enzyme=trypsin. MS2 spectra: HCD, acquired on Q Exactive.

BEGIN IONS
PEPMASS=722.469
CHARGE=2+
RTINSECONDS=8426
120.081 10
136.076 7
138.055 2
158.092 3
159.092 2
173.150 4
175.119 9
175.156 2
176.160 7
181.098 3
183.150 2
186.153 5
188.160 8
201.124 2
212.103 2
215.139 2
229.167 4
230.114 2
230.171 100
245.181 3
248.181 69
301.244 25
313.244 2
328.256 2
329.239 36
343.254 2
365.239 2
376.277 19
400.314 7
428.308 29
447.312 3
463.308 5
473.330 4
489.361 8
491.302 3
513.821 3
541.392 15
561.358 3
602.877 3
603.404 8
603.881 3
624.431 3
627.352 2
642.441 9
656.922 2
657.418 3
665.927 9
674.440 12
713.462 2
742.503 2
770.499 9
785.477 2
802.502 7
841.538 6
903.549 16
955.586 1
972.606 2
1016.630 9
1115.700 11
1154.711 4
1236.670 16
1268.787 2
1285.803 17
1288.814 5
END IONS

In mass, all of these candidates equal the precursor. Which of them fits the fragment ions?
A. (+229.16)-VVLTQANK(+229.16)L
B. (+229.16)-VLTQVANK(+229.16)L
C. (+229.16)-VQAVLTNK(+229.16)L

A; (+229.16)-VVLTQANK(+229.16)L. b and y ions that find a matching peak: 15 for A, 9 for B and 7 for C.

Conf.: confident
What each peak is:
ion	m/z
y2	489.361
y3	603.404
y4	674.440
y5	802.502
y6	903.549
y7	1016.630
y8	1115.700
b1	329.239
b2	428.308
b3	541.392
b4	642.441
b5	770.499
b6	841.538
b7	955.586
b8²⁺	656.922
y4-NH3	657.418
y5-NH3	785.477
b4-H2O	624.431
a1	301.244
a2	400.314
a5	742.503
precursor-H2O²⁺	713.462
whole tag	230.171